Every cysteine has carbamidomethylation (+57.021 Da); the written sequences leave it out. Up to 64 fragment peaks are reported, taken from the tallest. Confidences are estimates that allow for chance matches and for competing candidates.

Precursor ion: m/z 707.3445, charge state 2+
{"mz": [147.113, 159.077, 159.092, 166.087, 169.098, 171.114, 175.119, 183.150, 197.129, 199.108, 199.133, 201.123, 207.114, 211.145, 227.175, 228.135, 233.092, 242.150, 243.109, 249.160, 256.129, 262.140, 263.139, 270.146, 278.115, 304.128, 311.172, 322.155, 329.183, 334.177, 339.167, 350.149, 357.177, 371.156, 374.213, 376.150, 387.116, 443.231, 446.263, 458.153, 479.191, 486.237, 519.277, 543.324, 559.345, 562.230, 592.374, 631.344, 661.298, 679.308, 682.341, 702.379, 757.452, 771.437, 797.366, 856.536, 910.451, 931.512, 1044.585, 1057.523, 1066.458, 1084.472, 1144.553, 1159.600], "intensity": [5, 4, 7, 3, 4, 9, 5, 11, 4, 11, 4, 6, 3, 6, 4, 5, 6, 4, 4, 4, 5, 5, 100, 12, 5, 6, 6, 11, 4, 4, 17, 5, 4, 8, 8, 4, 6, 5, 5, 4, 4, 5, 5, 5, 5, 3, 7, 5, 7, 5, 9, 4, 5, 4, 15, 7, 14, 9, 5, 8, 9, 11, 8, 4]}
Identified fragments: 147.113 = y1 | 171.114 = a2 | 199.108 = b2 | 242.150 = a3 | 262.140 = y2 | 270.146 = b3 | 329.183 = a4 | 339.167 = b4-H2O | 357.177 = b4 | 486.237 = b5-H2O | 519.277 = y5 | 682.341 = y6 | 797.366 = y7 | 910.451 = y8 | 1057.523 = y9 | 1144.553 = y10
Match: [+27.9949]-GLASFLDYGSIDK, 0.85
Molecular formula: C64H96N14O22; Error: -5.6 ppm; Intensity explained: 27%; Bonds covered: 9 of 12; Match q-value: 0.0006; Protein match: Elongation factor Tu (SMACR_02588, A0A8S8ZRP3); Protein positions: 128-140; Measured neutral mass: 1412.674 Da

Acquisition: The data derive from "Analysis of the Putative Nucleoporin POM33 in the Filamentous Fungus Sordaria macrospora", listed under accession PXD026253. organism=Sordaria macrospora. Experimental condition: material: mycelium; medium: biomalt maize medium (BMM), liquid; time: 3 days growth; extract: anti-TagRFP-T pulldown, in-gel tryptic digest. The proteins had been digested by trypsin. Acquisition instrument: Q Exactive HF. The software merged each recognised isotope cluster into one peak at charge 1.